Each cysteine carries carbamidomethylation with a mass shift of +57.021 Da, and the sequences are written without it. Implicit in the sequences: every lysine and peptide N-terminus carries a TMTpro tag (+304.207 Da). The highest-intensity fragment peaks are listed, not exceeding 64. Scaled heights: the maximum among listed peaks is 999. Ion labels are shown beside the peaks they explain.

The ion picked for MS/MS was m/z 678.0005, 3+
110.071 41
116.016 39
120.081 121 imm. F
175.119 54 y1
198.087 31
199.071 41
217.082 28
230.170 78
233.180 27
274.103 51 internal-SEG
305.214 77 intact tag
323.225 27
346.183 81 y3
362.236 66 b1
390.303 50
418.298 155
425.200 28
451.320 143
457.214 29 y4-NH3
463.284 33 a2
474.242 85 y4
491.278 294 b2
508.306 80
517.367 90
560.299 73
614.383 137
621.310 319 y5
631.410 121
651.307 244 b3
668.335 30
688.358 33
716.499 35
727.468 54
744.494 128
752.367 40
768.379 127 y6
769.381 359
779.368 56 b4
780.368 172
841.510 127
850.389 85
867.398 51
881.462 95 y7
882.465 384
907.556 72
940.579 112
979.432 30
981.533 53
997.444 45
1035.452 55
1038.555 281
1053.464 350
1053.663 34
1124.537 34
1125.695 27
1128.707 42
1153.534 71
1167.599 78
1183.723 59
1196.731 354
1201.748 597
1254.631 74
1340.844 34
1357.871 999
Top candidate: GECQSEGVLFFQGNR (99%)
Mods: only the fixed ones
Error: -0.4 ppm
Share of listed intensity explained: 22%
Bonds covered: 10 of 14
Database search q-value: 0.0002
From protein: Hemopexin (Hpx, P20059)
Position in protein: 151-165
Measured neutral mass: 2030.980 Da

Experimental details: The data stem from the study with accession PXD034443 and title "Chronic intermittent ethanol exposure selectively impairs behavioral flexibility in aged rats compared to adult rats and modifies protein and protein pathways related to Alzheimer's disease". Organism(s): Rattus norvegicus. Sample details: material: hippocampus; time: young adult (8 weeks old at start); tmt mix: ethanol gavage and water gavage rats; fraction: 22. Protein cleavage by trypsin. Which instrument? Q Exactive HF.